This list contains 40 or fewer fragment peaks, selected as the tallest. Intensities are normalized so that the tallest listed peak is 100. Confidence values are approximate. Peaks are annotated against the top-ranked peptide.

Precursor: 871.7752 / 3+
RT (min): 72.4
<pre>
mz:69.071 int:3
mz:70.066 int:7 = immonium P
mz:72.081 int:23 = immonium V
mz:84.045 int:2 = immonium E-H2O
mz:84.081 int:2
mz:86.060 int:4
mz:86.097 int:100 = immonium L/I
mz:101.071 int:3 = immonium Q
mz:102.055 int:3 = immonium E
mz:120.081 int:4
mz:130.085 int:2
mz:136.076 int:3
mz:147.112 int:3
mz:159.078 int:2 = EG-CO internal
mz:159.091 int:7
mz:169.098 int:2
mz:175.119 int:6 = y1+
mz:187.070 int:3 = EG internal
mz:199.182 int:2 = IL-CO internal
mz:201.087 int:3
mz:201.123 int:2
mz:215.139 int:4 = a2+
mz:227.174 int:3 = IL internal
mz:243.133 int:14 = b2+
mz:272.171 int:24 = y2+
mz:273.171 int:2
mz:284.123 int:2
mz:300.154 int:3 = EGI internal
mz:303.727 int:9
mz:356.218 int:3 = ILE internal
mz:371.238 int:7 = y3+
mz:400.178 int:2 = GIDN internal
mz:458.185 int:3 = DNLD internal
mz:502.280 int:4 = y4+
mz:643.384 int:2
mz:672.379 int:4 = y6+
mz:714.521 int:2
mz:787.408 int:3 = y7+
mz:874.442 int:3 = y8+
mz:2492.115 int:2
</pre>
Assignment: IESQEGIDNLDAILEVSDGLMVPR (0.90)
Mods: none
Chemical formula: C111H185N29O41S
Precursor mass error: +1.3 ppm
Matched intensity: 81%
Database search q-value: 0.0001
Source protein: Pyruvate kinase (FTRO_0020520, A0A3F3GXP2)
Observed mass: 2612.304 Da
Residues whose order the peaks leave open: I1-E2, S3-V16, G19-L20

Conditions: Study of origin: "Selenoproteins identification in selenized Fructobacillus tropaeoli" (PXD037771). The sample was taken from Fructobacillus tropaeoli. Conditions of this sample: strain: CRL 2034; material: cell-free extract; medium: MRSf; time: 24 h growth; extract: size-exclusion chromatography selenium peak fraction, trypsin digest. Proteolytic enzyme: trypsin. MS/MS on Q Exactive HF, fragmentation by HCD.